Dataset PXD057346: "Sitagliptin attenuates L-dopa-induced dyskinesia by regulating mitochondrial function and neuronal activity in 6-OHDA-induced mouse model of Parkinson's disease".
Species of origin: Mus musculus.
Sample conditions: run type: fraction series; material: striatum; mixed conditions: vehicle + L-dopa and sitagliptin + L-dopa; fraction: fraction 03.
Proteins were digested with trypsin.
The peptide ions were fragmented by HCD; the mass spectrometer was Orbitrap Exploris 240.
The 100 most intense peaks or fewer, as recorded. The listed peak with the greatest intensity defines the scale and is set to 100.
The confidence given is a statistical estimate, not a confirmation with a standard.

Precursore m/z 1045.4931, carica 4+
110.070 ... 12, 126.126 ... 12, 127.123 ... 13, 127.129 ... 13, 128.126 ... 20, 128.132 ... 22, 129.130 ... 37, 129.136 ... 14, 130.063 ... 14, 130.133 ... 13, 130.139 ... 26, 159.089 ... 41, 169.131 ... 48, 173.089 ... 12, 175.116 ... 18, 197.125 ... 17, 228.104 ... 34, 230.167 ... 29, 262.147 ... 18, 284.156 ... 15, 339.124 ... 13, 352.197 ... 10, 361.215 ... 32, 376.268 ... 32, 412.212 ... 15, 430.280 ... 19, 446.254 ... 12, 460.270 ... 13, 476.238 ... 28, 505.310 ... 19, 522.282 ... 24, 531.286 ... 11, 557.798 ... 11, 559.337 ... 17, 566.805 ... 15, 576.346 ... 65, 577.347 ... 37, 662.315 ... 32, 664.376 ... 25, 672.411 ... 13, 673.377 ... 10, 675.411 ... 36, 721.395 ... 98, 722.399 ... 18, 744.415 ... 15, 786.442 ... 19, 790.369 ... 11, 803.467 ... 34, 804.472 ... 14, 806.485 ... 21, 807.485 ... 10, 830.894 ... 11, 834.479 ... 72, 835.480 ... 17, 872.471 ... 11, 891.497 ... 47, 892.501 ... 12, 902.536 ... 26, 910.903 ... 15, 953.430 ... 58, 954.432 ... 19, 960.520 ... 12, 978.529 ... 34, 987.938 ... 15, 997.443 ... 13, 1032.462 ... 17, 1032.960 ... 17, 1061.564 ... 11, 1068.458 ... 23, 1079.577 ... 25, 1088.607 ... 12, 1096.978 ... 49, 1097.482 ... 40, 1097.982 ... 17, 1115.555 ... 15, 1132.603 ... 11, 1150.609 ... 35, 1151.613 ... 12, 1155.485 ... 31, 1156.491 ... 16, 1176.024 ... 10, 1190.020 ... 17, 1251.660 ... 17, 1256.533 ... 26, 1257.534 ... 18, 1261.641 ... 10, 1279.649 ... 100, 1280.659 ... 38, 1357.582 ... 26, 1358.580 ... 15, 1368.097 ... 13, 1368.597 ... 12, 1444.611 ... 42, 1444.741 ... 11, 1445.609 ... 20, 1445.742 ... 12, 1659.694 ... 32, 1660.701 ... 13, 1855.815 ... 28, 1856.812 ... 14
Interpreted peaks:
- y1+ +K[+229.1629], 376.268
- y2+ +E, 505.310
- y3+ +A, 576.346
- y4+ +V, 675.411
- y5+ +Q, 803.467
- y6+ +V, 902.536
- y7+ +W, 1088.607
- y11+, 1444.741
- b2+ +[+229.1629]-MV, 460.270
- b3+ +V, 559.337
- b5+ +GG, 673.377
- b6+ +A, 744.415
- b7+ +Q, 872.471
- b10+ +AGD, 1115.555
- b15++, 830.894
- b16++ +C[+57.0215], 910.903
- b19++ +TAA, 1032.462
- b20++ +E, 1096.978
- b21++ +W, 1190.020
- b24++ +IQD, 1368.097
- y5-NH3+, 786.442
- b18-H2O++, 987.938
- Imm-H, 110.070
- Imm-W, 159.089
- cleaved tag, 230.167
- tag reporter, 126.126
- tag reporter, 127.123
- tag reporter, 127.129
- tag reporter, 128.126
- tag reporter, 128.132
- tag reporter, 129.130
- tag reporter, 129.136
- tag reporter, 130.133
- tag reporter, 130.139
- y5+ isotope, 804.472
- b19++ isotope, 1032.960
- b20++ isotope, 1097.482
- b20++ 2nd isotope, 1097.982
- b24++ isotope, 1368.597
- y11+ isotope, 1445.742
Proposed peptide: [+229.1629]-MVVGGAQAGDSGTYHC[+57.0215]TAAEWIQDPDGSWVQVAEK[+229.1629] (prob. 99%)
Monoisotopic mass: 4177.9879 Da
Explained intensity: 36%
Bond coverage: 19 of 34
From protein: Immunoglobulin superfamily member 8 (Igsf8, Q8R366)
Organism: Mus musculus
Neutral mass: 4177.943 Da
Stretches of unproven order: M1-V2, A8-D10, S11-H15, T17-A19, I22-D24, P25-S28
Probable second peptide in the scan: [+229.1629]-SIFSGIGSTAEPVSQSTTSDYQWDVSR [z=3] - y1+ 175.116, y2+ 262.147, y3+ 361.215, b2+ 430.280, y4+ 476.238, b3+ 577.347, y5+ 662.315, b4+ 664.376, b5+ 721.395, y6+ 790.369, b6+ 834.479, b7+ 891.497, y7+ 953.430, b8+ 978.529, y8+ 1068.458, b9+ 1079.577, b10+ 1150.609, y9+ 1155.485, y10+ 1256.533, b11+ 1279.649, y11+ 1357.582, y12+ 1444.611, y14+ 1659.694, y16+ 1855.815